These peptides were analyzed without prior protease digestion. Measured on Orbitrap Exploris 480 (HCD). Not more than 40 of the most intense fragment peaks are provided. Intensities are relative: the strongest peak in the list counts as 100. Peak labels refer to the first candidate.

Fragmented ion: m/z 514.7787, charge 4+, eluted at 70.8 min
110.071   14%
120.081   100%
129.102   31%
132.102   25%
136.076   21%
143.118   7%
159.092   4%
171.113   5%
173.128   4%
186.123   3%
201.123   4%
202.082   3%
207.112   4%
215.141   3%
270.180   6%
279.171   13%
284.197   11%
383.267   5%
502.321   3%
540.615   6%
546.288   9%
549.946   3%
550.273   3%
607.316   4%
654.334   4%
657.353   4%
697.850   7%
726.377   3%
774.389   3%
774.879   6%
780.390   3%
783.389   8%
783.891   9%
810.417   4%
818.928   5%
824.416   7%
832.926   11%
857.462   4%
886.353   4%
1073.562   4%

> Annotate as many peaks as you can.
132.102 y1; 279.171 y2; 657.353 b5; 857.462 b7; 726.377 b12++; 783.389 b13++; 832.926 b14++; 774.389 b13-H2O++; 774.879 b13-NH3++; 824.416 b14-NH3++; 173.128 int. SL-CO; 201.123 int. SL; 202.082 int. SN; 110.071 imm. H; 120.081 imm. F; 136.076 imm. Y; 783.891 b13++ isotope

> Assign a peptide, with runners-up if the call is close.
1. KPFFHSLSEKYSNVIFL [0.99]

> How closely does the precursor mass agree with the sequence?
Calculated m/z 514.7780 implies an error of +1.3 ppm.

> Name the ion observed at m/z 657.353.
The peak at m/z 657.353 is assigned to b5, which represents the first 5 residues (KPFFH), charge 1+.